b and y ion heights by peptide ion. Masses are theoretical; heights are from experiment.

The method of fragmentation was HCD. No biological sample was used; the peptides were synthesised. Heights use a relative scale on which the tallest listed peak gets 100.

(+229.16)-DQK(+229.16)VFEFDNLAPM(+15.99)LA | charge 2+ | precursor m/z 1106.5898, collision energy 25
> 345.197 22 (b_1)
> 350.174 3 (y_3)
> 447.227 100 (y_4)
> 518.264 15 (y_5)
> 734.398 12 (b_8^2)
> 745.391 2 (y_7)
> 791.419 8 (b_9^2)
> 830.514 1 (b_3)
> 847.961 27 (b_10^2)
> 883.480 83 (b_11^2)
> 929.582 2 (b_4)
> 932.006 4 (b_12^2)
> 1005.524 16 (b_13^2)
> 1062.066 21 (b_14^2)
> 1076.651 2 (b_5)
> 1205.693 3 (b_6)
> 1352.761 2 (b_7)
> 1467.788 5 (b_8)
> 1581.831 2 (b_9)
> 1694.915 5 (b_10)
> 1765.953 23 (b_11)
> 1867.983 1 (y_14)

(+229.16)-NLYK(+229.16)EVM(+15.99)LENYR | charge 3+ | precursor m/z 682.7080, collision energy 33
> 175.119 64 (y_1)
> 338.182 27 (y_2)
> 344.213 36 (b_1)
> 452.225 45 (y_3)
> 457.297 18 (b_2)
> 489.313 36 (b_4^2)
> 553.834 100 (b_5^2)
> 603.368 82 (b_6^2)
> 620.361 9 (b_3)
> 676.886 45 (b_7^2)
> 694.352 18 (y_5)
> 733.428 18 (b_8^2)
> 795.413 18 (y_10^2)
> 797.949 27 (b_9^2)
> 851.955 9 (y_11^2)
> 854.971 27 (b_10^2)
> 936.503 18 (b_11^2)

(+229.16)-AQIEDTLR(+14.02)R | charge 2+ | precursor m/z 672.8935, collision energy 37
> 175.119 100 (y_1)
> 301.207 41 (b_1)
> 429.266 48 (b_2)
> 542.350 28 (b_3)
> 559.367 33 (y_4)
> 585.838 36 (b_8^2)
> 671.393 27 (b_4)
> 674.394 8 (y_5)
> 786.419 84 (b_5)
> 803.437 4 (y_6)
> 887.467 30 (b_6)
> 1000.551 15 (b_7)
> 1170.668 19 (b_8)

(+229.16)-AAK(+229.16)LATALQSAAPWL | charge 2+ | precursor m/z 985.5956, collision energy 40
> 301.207 12 (b_1)
> 318.181 48 (y_2)
> 372.244 11 (b_2)
> 415.234 36 (y_3)
> 486.271 2 (y_4)
> 543.358 100 (b_7^2)
> 599.900 61 (b_8^2)
> 663.929 66 (b_9^2)
> 707.445 34 (b_10^2)
> 729.502 35 (b_3)
> 742.964 6 (b_11^2)
> 778.482 3 (b_12^2)
> 842.586 21 (b_4)
> 913.624 20 (b_5)
> 1014.671 19 (b_6)
> 1085.708 21 (b_7)
> 1198.792 14 (b_8)
> 1326.851 10 (b_9)
> 1413.883 7 (b_10)
> 1484.920 3 (b_11)

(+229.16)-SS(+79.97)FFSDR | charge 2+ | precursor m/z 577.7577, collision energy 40
> 175.119 100 (y_1)
> 290.146 5 (y_2)
> 317.202 13 (b_1)
> 377.178 8 (y_3)
> 484.201 2 (b_2)
> 524.246 6 (y_4)
> 631.269 2 (b_3)
> 671.315 10 (y_5)
> 778.337 1 (b_4)

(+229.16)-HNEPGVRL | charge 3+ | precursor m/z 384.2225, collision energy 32
> 132.102 1 (y_1)
> 184.118 17 (b_1^2)
> 241.140 69 (b_2^2)
> 271.176 32 (y_5^2)
> 288.203 5 (y_2)
> 305.661 20 (b_3^2)
> 354.187 2 (b_4^2)
> 367.229 94 (b_1)
> 387.271 6 (y_3)
> 444.293 54 (y_4)
> 481.272 39 (b_2)
> 541.346 100 (y_5)
> 610.315 9 (b_3)
> 670.388 2 (y_6)

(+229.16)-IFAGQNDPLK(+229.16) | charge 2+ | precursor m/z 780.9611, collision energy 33
> 343.254 32 (b_1)
> 376.276 33 (y_1)
> 489.360 2 (y_2)
> 490.323 20 (b_2)
> 561.360 14 (b_3)
> 586.413 100 (y_3)
> 618.381 6 (b_4)
> 701.440 5 (y_4)
> 746.440 6 (b_5)
> 815.482 6 (y_5)
> 860.483 4 (b_6)
> 975.510 59 (b_7)
> 1000.562 10 (y_7)
> 1071.600 6 (y_8)
> 1185.646 4 (b_9)
> 1218.668 11 (y_9)

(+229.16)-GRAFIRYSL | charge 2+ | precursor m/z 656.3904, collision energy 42
> 132.102 20 (y_1)
> 219.134 50 (y_2)
> 287.192 15 (b_1)
> 331.203 20 (b_4^2)
> 387.745 10 (b_5^2)
> 443.293 90 (b_2)
> 465.795 100 (b_6^2)
> 514.330 5 (b_3)
> 538.298 20 (y_4)
> 547.327 20 (b_7^2)
> 590.843 65 (b_8^2)
> 651.382 15 (y_5)
> 661.398 15 (b_4)
> 774.482 35 (b_5)
> 798.451 15 (y_6)
> 869.488 35 (y_7)